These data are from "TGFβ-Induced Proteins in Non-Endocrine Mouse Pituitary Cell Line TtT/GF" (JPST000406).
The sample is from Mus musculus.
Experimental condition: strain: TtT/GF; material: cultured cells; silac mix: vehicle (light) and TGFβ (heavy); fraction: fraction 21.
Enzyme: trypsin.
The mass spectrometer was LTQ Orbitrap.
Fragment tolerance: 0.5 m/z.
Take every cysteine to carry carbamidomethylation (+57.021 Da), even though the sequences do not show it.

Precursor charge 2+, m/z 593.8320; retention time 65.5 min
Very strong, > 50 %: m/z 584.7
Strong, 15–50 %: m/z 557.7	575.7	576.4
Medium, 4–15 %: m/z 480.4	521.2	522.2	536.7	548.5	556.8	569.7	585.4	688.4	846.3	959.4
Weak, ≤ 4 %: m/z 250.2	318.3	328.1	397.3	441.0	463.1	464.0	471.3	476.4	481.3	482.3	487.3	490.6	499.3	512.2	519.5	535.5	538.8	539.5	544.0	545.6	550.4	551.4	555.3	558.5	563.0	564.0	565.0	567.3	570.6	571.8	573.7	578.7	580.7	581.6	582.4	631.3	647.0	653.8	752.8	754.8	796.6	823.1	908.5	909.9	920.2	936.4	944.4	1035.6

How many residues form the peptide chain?
Residues: 11.

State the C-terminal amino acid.
It is lysine (K).

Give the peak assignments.
688.4 → y6
846.3 → y8
959.4 → y9
480.4 → y9 2+
482.3 → b5-NH3
521.2 → y10-H2O 2+ or y10-NH3 2+
584.7 → precursor-H2O 2+

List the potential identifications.
#1 QVIGTGSFFPK(+6) | secure

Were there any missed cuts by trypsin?
Missed cleavages: none.